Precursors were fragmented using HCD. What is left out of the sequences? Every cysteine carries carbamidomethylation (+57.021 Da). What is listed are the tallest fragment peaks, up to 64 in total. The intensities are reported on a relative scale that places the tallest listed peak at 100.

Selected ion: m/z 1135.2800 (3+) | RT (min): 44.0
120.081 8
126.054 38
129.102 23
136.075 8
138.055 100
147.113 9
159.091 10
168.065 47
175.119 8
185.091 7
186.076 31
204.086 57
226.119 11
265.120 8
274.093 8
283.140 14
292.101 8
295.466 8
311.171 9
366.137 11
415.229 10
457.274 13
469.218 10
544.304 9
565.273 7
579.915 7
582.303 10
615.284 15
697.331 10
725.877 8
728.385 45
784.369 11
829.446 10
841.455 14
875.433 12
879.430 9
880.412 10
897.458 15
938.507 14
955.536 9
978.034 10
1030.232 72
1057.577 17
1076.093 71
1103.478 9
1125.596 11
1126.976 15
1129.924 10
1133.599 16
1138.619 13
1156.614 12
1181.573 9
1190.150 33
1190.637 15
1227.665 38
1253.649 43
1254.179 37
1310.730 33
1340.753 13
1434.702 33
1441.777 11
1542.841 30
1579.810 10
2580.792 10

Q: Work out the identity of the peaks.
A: 129.102: y_1-H2O, 147.113: y_1, 159.091: immonium W, 283.140: internal PAN, 311.171: internal PVN, 415.229: y_7(2+), 457.274: y_4, 469.218: internal PANW, 544.304: y_5, 582.303: internal PANWL, 784.369: b_7, 829.446: y_7, 879.430: b_8-H2O, 880.412: b_8-NH3, 897.458: b_8, 978.034: y_18(2+), 1030.232: y_28(3+), 1057.577: y_9, 1076.093: y_20(2+), 1133.599: y_21(2+), 1138.619: b_10, 1156.614: y_10, 1190.150: y_22(2+), 1227.665: y_11, 1253.649: b_11, 1254.179: y_23(2+), 1310.730: y_24(2+), 1340.753: y_12, 1441.777: y_13, 1542.841: y_14, 1579.810: b_29(2+)

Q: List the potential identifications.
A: LSDPANWLKIDPVNGQITTIAVLDRESPNVK
Estimated probability: 0.99